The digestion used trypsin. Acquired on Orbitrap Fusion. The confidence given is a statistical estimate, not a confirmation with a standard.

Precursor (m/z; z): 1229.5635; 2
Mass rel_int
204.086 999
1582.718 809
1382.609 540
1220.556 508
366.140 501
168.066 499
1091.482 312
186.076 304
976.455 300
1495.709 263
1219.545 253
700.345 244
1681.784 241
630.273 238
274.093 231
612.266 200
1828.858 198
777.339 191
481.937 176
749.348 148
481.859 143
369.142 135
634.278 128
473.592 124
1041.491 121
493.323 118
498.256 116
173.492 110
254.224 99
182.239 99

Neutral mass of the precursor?
Evaluating 2 × (m/z − 1.00728) gives 2457.112 Da.

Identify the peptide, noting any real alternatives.
EEQKDFVSLYQDFENFYTR
Match confidence: 99%
Close rivals: nothing close

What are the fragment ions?
  700.345 y5
  976.455 y7
  1091.482 y8
  1219.545 y9
  1382.609 y10
  1495.709 y11
  1582.718 y12
  1681.784 y13
  1828.858 y14
  630.273 b5
  777.339 b6
  369.142 b3-H2O
  612.266 b5-H2O
  749.348 a6
  1220.556 precursor-H2O++

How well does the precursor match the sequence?
Since the calculated m/z is 1229.5635, the error works out to 0.0 ppm.

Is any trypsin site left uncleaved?
1, located after K4.

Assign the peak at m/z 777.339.
The signal at m/z 777.339 corresponds to b6, namely the first 6 residues (EEQKDF), charge 1+.

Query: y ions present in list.
y5, y7, y8, y9, y10, y11, y12, y13 and y14.